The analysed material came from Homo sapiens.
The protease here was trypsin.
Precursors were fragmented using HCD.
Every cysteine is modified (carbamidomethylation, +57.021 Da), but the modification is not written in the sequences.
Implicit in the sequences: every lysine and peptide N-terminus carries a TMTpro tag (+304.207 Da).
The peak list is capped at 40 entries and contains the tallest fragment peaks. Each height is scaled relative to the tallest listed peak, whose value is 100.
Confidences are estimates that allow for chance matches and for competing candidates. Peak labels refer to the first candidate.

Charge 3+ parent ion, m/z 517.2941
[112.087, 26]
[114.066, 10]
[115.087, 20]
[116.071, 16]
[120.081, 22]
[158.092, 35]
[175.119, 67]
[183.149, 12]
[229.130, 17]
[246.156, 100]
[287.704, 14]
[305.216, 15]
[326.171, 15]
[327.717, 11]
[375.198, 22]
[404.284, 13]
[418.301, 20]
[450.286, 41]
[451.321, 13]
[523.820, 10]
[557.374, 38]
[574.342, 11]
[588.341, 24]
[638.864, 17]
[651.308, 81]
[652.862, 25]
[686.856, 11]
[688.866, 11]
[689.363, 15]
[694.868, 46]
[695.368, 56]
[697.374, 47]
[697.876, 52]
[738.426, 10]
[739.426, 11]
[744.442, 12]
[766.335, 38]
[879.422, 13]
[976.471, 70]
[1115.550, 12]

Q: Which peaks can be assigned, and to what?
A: 246.156 y2+; 651.308 y5+; 976.471 y8+; 175.119 y1+; 450.286 b5++; 557.374 b2-NH3+; 766.335 y6+; 158.092 y1-NH3+; 112.087 imm. R-NH3; 652.862 b8++; 588.341 b7++; 120.081 imm. F; 375.198 y3+; 418.301 b1+; 229.130 y2-NH3+; 305.216 tag ion; 326.171 internal-PLD; 287.704 b2++; 879.422 y7+; 1115.550 y9-NH3+; 327.717 b3-NH3++; 523.820 b6++

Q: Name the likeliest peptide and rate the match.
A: LRPLDFEEAR, 0.99